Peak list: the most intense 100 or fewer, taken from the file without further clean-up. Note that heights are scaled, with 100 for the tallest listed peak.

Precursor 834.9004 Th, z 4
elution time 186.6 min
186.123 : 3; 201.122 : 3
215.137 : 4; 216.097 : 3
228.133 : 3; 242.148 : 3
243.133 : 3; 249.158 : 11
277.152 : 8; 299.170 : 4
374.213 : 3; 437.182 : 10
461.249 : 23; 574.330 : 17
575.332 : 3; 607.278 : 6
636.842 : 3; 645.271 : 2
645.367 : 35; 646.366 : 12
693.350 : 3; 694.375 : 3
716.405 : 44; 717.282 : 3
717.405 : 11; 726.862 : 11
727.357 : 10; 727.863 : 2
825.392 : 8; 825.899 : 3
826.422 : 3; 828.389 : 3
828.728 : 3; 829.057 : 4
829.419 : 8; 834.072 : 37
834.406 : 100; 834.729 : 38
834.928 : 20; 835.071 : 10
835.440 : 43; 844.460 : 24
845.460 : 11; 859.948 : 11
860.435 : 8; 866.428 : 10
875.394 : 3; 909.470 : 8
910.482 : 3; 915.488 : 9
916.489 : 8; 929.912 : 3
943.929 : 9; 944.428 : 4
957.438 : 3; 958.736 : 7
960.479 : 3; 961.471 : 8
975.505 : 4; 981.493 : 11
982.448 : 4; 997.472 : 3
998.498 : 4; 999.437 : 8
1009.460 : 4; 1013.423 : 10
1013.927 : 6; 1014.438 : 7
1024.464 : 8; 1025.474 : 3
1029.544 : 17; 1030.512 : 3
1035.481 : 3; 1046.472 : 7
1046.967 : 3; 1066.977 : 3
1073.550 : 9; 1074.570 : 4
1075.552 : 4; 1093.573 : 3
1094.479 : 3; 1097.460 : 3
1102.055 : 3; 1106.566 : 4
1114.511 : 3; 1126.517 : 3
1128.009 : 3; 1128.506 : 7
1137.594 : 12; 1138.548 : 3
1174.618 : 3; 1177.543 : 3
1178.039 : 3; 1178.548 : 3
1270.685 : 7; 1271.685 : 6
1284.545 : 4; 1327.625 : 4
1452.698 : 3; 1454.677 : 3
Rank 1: IYC[+57.0215]VAC[+57.0215]QELDSDVDKDNPALNAQAALSQAR as its M+1 isotope
Est. probability: 90%
Mods: carbamidomethylation on C3 and carbamidomethylation on C6; Calculated mass: 3334.5558 Da; Protein match: Protein ZNRD2 (ZNRD2, O60232); Position in protein: 68-97; Precursor neutral mass: 3335.572 Da (M+1 peak)
What each peak is:
* 374.213 = y3
* 461.249 = y4
* 574.330 = y5
* 645.367 = y6
* 716.405 = y7
* 844.460 = y8
* 915.488 = y9
* 1029.544 = y10
* 277.152 = b2
* 437.182 = b3
* 607.278 = b5
* 1013.423 = b17 2+
* 1097.460 = b19 2+
* 249.158 = a2
* 299.170 = int. ALN
* 575.332 = y5 iso1
* 646.366 = y6 iso1
* 717.405 = y7 iso1
* 845.460 = y8 iso1
* 916.489 = y9 iso1
* 1013.927 = b17 2+ iso1

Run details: Material from Homo sapiens was analysed. Recorded for this sample: material: cell lysate tryptic digest; method: 1D RP UHPLC-MS/MS, 360 min gradient. Protein digestion was performed with trypsin. Note that fragmentation was by HCD.